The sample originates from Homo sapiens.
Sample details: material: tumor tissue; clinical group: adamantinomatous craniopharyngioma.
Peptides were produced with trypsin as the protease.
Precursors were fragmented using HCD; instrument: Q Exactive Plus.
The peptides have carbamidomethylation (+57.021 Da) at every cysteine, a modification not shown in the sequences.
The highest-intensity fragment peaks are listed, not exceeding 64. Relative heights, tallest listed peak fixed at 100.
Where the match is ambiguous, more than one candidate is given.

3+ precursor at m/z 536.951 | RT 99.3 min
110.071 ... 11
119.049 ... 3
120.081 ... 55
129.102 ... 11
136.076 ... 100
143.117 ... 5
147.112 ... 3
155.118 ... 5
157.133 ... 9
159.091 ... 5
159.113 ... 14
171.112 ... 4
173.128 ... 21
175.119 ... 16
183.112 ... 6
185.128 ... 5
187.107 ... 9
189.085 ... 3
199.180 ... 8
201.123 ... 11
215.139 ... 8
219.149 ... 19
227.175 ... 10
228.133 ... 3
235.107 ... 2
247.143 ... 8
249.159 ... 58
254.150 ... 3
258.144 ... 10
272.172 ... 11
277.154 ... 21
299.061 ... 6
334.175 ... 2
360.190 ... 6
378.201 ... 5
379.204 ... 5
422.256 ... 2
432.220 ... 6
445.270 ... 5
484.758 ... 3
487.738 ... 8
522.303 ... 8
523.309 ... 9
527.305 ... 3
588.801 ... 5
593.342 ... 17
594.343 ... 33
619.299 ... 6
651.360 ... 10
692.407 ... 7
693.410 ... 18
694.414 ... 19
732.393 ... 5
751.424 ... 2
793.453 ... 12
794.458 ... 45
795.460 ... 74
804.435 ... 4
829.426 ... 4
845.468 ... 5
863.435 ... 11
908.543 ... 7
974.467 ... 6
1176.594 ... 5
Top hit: VFSVAIT[Formyl]PDHLEPR
Conf.: leaning, 65%
Next best: none found
Interpreted peaks: imm(H) at 110.071, imm(F) at 120.081, y1+ at 175.119, a2+ at 219.149, b2+ at 247.143, int(SVA) at 258.144, y2+ at 272.172, b3+ at 334.175, y7++ at 432.220, y8-H2O++ at 487.738, y10++ at 588.801, y5+ at 651.360, y7+ at 863.435, y8-H2O+ at 974.467, y10+ at 1176.594